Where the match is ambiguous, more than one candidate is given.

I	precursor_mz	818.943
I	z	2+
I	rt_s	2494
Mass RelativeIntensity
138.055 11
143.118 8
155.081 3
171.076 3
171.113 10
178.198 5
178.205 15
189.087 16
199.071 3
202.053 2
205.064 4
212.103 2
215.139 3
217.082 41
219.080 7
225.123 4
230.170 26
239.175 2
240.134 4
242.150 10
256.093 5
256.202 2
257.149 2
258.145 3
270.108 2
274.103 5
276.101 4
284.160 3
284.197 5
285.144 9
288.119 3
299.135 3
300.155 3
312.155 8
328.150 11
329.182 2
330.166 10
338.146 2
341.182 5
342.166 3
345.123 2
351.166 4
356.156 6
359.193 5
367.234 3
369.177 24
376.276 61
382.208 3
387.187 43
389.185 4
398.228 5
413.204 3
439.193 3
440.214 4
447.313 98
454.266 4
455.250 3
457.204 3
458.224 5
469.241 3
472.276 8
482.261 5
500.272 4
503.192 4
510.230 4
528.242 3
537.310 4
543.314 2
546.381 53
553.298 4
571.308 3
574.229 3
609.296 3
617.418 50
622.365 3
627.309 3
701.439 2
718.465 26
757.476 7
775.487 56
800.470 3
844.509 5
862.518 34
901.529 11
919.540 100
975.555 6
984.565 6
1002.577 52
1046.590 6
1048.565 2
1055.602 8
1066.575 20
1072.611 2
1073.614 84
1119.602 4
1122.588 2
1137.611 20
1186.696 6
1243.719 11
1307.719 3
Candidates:
1) SEIGIAM[Oxidation]GSGTAVAK[TMT6plex] (confidence 0.99)
Formula: C66[13C]4H122N17[15N]O24S
Intensity explained: 81%
Bond coverage: 13 of 14
Protein match: Sarcoplasmic/endoplasmic reticulum calcium ATPase 2 (Atp2a2, O55143)
Protein positions: 713-727
Measured neutral mass: 1635.871 Da
Order not fixed by the main ion series: S1-E2
Annotated peaks: {"y1+": 376.276, "y2+": 447.313, "y3+": 546.381, "y4+": 617.418, "y5+": 718.465, "y6+": 775.487, "y7+": 862.518, "y8+": 919.540, "y9+": 1066.575, "y10+": 1137.611, "y12+": 1307.719, "b2+": 217.082, "b3+": 330.166, "b4+": 387.187, "b5+": 500.272, "b6+": 571.308, "y5-NH3+": 701.439, "y6-H2O+": 757.476, "y7-H2O+": 844.509, "y8-H2O+": 901.529, "y9-CH4SO+": 1002.577, "y9-H2O+": 1048.565, "y10-CH4SO+": 1073.614, "y10-H2O+": 1119.602, "y11-CH4SO+": 1186.696, "y12-CH4SO+": 1243.719, "b2-H2O+": 199.071, "b3-H2O+": 312.155, "b4-H2O+": 369.177, "b5-H2O+": 482.261, "b6-H2O+": 553.298, "a2+": 189.087, "a4+": 359.193, "a5+": 472.276, "a6+": 543.314, "internal IG-CO": 143.118, "internal IG": 171.113, "internal M[Oxidation]G": 205.064, "internal AM[Oxidation]": 219.080, "internal GIA": 242.150, "internal AM[Oxidation]G": 276.101, "internal IGI": 284.197, "internal EIG": 300.155, "internal GTAV": 329.182, "internal GIAM[Oxidation]": 389.185, "cleaved tag": 230.170}

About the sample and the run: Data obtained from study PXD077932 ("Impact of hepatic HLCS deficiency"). Organism of origin: Mus musculus. Sample conditions: run type: fraction series; material: liver; genotype: Hlcs floxed; time: 24 h fasted; tmt mix: eGFP-injected control and iCre-injected Hlcs liver knockout; fraction: 23. Digestion was done with trypsin. How were the spectra acquired? On Orbitrap Fusion Lumos, using HCD.